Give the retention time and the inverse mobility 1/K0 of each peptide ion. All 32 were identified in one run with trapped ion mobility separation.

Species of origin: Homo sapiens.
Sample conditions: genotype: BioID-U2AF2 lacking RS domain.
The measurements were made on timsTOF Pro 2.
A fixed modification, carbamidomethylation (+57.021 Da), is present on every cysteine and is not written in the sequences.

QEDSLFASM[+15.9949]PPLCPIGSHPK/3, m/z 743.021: 68.4 min, 1/K0 0.918
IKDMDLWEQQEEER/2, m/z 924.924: 56.5 min, 1/K0 1.131
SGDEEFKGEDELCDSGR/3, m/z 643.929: 44.1 min, 1/K0 0.876
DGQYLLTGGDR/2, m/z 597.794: 52.0 min, 1/K0 0.936
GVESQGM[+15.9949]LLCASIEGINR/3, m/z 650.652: 72.3 min, 1/K0 0.921
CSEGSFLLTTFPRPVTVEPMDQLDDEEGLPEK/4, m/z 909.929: 93.8 min, 1/K0 0.959
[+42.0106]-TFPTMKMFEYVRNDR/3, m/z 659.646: 43.3 min, 1/K0 0.920
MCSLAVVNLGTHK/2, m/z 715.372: 57.0 min, 1/K0 1.047
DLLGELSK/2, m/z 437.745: 66.0 min, 1/K0 0.818
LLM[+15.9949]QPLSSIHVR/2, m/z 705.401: 58.1 min, 1/K0 1.032
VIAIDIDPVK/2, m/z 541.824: 70.3 min, 1/K0 0.868
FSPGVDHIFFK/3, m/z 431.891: 67.6 min, 1/K0 0.786
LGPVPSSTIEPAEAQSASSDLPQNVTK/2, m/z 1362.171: 70.5 min, 1/K0 1.355
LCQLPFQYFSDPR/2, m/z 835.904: 82.5 min, 1/K0 1.077
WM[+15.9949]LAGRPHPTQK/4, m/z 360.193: 30.9 min, 1/K0 0.747
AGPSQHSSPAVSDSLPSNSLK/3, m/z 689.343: 46.1 min, 1/K0 0.898
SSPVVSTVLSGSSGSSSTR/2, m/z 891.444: 55.3 min, 1/K0 1.128
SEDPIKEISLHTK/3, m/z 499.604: 49.6 min, 1/K0 0.818
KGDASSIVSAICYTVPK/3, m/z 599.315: 69.6 min, 1/K0 0.911
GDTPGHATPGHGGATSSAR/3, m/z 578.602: 25.3 min, 1/K0 0.831
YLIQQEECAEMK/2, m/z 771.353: 53.3 min, 1/K0 1.061
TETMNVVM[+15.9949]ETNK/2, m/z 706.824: 38.9 min, 1/K0 0.999
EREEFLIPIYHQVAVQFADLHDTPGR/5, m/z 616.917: 87.9 min, 1/K0 0.925
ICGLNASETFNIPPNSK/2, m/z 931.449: 68.5 min, 1/K0 1.137
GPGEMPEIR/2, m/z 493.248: 44.9 min, 1/K0 0.848
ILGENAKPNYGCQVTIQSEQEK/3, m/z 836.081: 52.5 min, 1/K0 0.979
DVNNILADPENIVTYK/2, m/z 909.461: 84.4 min, 1/K0 1.133
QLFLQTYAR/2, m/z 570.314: 61.0 min, 1/K0 0.926
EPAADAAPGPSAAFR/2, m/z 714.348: 48.9 min, 1/K0 0.995
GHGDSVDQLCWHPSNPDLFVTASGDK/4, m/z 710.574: 72.0 min, 1/K0 0.986
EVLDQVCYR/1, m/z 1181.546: 50.5 min, 1/K0 1.422
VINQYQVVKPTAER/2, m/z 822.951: 41.7 min, 1/K0 1.105